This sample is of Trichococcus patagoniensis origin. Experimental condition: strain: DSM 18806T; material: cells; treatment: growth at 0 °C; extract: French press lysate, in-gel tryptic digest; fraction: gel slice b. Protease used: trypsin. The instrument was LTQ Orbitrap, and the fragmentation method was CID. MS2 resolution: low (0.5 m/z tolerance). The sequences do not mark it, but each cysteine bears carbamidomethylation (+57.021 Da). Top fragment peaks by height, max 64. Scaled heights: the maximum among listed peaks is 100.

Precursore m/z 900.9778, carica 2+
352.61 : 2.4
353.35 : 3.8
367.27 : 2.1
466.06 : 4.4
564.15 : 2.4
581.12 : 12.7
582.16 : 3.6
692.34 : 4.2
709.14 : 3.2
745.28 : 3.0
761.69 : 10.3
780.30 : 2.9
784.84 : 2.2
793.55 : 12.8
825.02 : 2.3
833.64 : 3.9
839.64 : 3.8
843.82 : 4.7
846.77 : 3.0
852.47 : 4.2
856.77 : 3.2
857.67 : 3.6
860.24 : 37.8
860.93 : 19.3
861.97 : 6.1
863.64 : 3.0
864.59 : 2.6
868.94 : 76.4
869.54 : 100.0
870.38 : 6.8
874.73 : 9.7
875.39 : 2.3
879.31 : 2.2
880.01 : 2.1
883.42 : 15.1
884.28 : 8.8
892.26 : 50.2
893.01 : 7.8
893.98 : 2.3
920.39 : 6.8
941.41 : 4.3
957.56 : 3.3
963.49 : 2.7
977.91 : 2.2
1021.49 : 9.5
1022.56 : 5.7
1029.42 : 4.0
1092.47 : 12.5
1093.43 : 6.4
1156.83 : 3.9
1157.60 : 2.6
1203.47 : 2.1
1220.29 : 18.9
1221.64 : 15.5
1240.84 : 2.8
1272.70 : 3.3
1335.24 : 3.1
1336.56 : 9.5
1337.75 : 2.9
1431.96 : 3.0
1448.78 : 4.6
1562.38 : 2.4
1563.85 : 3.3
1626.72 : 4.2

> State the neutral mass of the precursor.
M = (m/z − 1.00728) × 2 = 1799.941 Da.

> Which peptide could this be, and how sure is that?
{"NTHIDKATGNTM(+15.99)KVVR": 0.99}

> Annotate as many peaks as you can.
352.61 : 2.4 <?>
353.35 : 3.8 <?>
367.27 : 2.1 <?>
466.06 : 4.4 <b4>
564.15 : 2.4 <b5-NH3>
581.12 : 12.7 <b5>
582.16 : 3.6 <b5 13C>
692.34 : 4.2 <b6-NH3>
709.14 : 3.2 <b6>
745.28 : 3.0 <?>
761.69 : 10.3 <?>
780.30 : 2.9 <b7>
784.84 : 2.2 <?>
793.55 : 12.8 <y14^2+>
825.02 : 2.3 <?>
833.64 : 3.9 <?>
839.64 : 3.8 <?>
843.82 : 4.7 <y15^2+>
846.77 : 3.0 <?>
852.47 : 4.2 <?>
856.77 : 3.2 <?>
857.67 : 3.6 <?>
860.24 : 37.8 <?>
860.93 : 19.3 <?>
861.97 : 6.1 <?>
863.64 : 3.0 <?>
864.59 : 2.6 <?>
868.94 : 76.4 <?>
869.54 : 100.0 <?>
870.38 : 6.8 <?>
874.73 : 9.7 <?>
875.39 : 2.3 <?>
879.31 : 2.2 <?>
880.01 : 2.1 <?>
883.42 : 15.1 <?>
884.28 : 8.8 <?>
892.26 : 50.2 <prec-H2O^2+>
893.01 : 7.8 <?>
893.98 : 2.3 <?>
920.39 : 6.8 <?>
941.41 : 4.3 <?>
957.56 : 3.3 <?>
963.49 : 2.7 <?>
977.91 : 2.2 <?>
1021.49 : 9.5 <y9>
1022.56 : 5.7 <y9 13C>
1029.42 : 4.0 <?>
1092.47 : 12.5 <y10>
1093.43 : 6.4 <y10 13C>
1156.83 : 3.9 <?>
1157.60 : 2.6 <?>
1203.47 : 2.1 <y11-NH3>
1220.29 : 18.9 <?>
1221.64 : 15.5 <?>
1240.84 : 2.8 <?>
1272.70 : 3.3 <?>
1335.24 : 3.1 <?>
1336.56 : 9.5 <?>
1337.75 : 2.9 <?>
1431.96 : 3.0 <?>
1448.78 : 4.6 <y13>
1562.38 : 2.4 <?>
1563.85 : 3.3 <?>
1626.72 : 4.2 <b15>

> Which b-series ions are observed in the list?
b4, b5, b6, b7 and b15.